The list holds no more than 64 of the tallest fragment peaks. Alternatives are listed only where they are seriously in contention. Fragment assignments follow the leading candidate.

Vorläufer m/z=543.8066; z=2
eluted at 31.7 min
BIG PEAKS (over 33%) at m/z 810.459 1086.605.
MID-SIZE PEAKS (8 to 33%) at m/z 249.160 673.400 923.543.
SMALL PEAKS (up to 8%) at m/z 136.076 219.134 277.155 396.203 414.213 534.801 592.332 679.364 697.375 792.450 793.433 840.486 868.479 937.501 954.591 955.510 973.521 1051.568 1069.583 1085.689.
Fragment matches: [(219.134, "y2 +SL"), (673.400, "y6"), (810.459, "y7 +H"), (923.543, "y8 +I"), (277.155, "b2 +YI"), (414.213, "b3 +H"), (868.479, "b7"), (955.510, "b8 +S"), (792.450, "y7-H2O"), (793.433, "y7-NH3"), (396.203, "b3-H2O"), (937.501, "b8-H2O"), (249.160, "a2"), (840.486, "a7"), (534.801, "p-H2O++"), (1086.605, "p"), (136.076, "imm. Y")]
Leading candidate: YIHGRLQSL, probability 0.99
Modified residues: none; Calculated mass: 1085.5982 Da; Mass error: +0.4 ppm; Bonds covered: 5 of 8; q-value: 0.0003; Species: Homo sapiens; Precursor neutral mass: 1085.599 Da; Order not fixed by the main ion series: G4-Q7

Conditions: The biological source of the sample is Homo sapiens. These peptides were analyzed without prior protease digestion. The spectra were recorded on Orbitrap Fusion Lumos.